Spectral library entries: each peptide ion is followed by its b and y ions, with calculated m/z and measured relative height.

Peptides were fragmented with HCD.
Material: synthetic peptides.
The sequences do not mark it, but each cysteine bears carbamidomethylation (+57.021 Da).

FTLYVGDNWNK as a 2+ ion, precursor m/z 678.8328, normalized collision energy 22
pico 147.113 intens. 50 = y1
pico 249.123 intens. 330 = b2
pico 261.156 intens. 60 = y2
pico 362.207 intens. 160 = b3
pico 416.701 intens. 10 = y7(2+)
pico 447.235 intens. 30 = y3
pico 498.233 intens. 30 = y8(2+)
pico 525.271 intens. 230 = b4
pico 554.775 intens. 250 = y9(2+)
pico 561.278 intens. 70 = y4
pico 605.299 intens. 50 = y10(2+)
pico 624.339 intens. 170 = b5
pico 676.305 intens. 90 = y5
pico 681.361 intens. 20 = b6
pico 733.326 intens. 999 = y6
pico 796.388 intens. 20 = b7
pico 832.395 intens. 769 = y7
pico 910.430 intens. 10 = b8
pico 995.458 intens. 699 = y8
pico 1096.510 intens. 30 = b9
pico 1108.542 intens. 470 = y9
pico 1209.590 intens. 60 = y10
pico 1210.553 intens. 30 = b10

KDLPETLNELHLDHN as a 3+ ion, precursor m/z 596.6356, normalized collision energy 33
pico 133.061 intens. 689 = y1
pico 244.129 intens. 723 = b2
pico 270.120 intens. 706 = y2
pico 292.158 intens. 17 = b5(2+)
pico 318.148 intens. 500 = y5(2+)
pico 342.682 intens. 34 = b6(2+)
pico 357.213 intens. 965 = b3
pico 374.690 intens. 241 = y6(2+)
pico 385.147 intens. 517 = y3
pico 439.212 intens. 52 = y7(2+)
pico 454.266 intens. 52 = b4
pico 456.245 intens. 17 = b8(2+)
pico 496.233 intens. 155 = y8(2+)
pico 498.231 intens. 568 = y4
pico 520.767 intens. 69 = b9(2+)
pico 552.775 intens. 69 = y9(2+)
pico 583.309 intens. 189 = b5
pico 603.299 intens. 189 = y10(2+)
pico 635.290 intens. 792 = y5
pico 645.838 intens. 69 = b11(2+)
pico 667.820 intens. 103 = y11(2+)
pico 684.356 intens. 379 = b6
pico 716.347 intens. 999 = y12(2+)
pico 748.374 intens. 293 = y6
pico 759.894 intens. 172 = b13(2+)
pico 772.889 intens. 138 = y13(2+)
pico 797.440 intens. 172 = b7
pico 828.423 intens. 34 = b14(2+)
pico 830.402 intens. 52 = y14(2+)
pico 877.416 intens. 189 = y7
pico 911.483 intens. 103 = b8
pico 991.459 intens. 327 = y8
pico 1040.526 intens. 138 = b9
pico 1104.543 intens. 103 = y9
pico 1153.610 intens. 69 = b10
pico 1205.591 intens. 121 = y10
pico 1334.634 intens. 17 = y11

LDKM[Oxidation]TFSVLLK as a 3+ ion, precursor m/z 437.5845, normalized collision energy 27
pico 147.113 intens. 300 = y1
pico 229.118 intens. 110 = b2
pico 236.678 intens. 10 = y4(2+)
pico 260.197 intens. 350 = y2
pico 280.194 intens. 20 = y5(2+)
pico 303.152 intens. 50 = b5(2+)
pico 353.729 intens. 40 = y6(2+)
pico 357.213 intens. 30 = b3
pico 373.281 intens. 360 = y3
pico 376.686 intens. 20 = b6(2+)
pico 420.202 intens. 20 = b7(2+)
pico 472.349 intens. 230 = y4
pico 504.249 intens. 20 = b4
pico 541.818 intens. 290 = y9(2+)
pico 559.381 intens. 999 = y5
pico 599.331 intens. 809 = y10(2+)
pico 605.296 intens. 180 = b5
pico 706.450 intens. 150 = y6
pico 752.365 intens. 40 = b6
pico 807.497 intens. 150 = y7
pico 839.397 intens. 20 = b7
pico 938.465 intens. 80 = b8
pico 954.533 intens. 130 = y8
pico 1051.549 intens. 30 = b9